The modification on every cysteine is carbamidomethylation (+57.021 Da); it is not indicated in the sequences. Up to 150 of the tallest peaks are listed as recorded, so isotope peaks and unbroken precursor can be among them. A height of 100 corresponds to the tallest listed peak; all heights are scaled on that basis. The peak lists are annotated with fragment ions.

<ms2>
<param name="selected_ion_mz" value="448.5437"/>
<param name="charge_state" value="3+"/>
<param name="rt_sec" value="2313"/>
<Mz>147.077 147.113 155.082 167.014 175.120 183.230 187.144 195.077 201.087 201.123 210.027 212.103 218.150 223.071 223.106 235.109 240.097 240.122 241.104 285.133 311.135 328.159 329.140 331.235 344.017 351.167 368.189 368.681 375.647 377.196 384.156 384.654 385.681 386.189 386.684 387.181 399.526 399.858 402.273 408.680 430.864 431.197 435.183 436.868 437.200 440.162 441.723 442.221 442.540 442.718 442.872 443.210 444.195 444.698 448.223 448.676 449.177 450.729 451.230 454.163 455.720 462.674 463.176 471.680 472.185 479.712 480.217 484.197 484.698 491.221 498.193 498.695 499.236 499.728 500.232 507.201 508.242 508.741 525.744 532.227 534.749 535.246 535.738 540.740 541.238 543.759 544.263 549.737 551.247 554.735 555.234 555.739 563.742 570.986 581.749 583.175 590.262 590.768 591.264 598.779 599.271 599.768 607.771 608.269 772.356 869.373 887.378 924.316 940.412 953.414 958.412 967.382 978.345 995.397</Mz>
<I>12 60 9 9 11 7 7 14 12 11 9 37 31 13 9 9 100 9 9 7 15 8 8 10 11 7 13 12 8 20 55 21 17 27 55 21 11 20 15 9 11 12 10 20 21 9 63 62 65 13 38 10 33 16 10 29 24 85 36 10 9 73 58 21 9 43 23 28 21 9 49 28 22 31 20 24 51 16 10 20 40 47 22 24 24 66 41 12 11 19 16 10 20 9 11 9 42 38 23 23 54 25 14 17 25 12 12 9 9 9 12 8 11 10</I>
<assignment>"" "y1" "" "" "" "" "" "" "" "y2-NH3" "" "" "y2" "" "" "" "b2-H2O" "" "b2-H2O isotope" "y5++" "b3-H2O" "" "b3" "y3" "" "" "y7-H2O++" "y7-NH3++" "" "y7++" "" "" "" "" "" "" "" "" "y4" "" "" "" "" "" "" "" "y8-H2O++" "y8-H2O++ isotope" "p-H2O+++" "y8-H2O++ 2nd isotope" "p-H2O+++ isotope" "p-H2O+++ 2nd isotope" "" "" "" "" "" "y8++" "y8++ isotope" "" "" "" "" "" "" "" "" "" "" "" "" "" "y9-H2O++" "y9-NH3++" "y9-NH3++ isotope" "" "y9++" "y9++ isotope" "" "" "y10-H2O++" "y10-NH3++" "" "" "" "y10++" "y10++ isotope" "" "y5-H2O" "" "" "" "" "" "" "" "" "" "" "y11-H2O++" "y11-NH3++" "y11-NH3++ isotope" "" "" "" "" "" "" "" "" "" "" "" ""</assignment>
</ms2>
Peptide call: EQADFALEALAK plus a calcium ion in place of two protons (+37.947 Da), site not determined [low, 45%]; alternatively EQADFAIEALAK and a calcium ion in place of two protons (+37.947 Da), position not fixed by the fragments [low, 45%]

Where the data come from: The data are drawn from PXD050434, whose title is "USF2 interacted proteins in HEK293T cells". The sample was sourced from Homo sapiens. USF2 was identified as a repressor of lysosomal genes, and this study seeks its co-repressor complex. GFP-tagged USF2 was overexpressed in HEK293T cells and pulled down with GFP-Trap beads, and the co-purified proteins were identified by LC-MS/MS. enzyme=trypsin. Fragmentation: HCD; instrument: Orbitrap Exploris 240.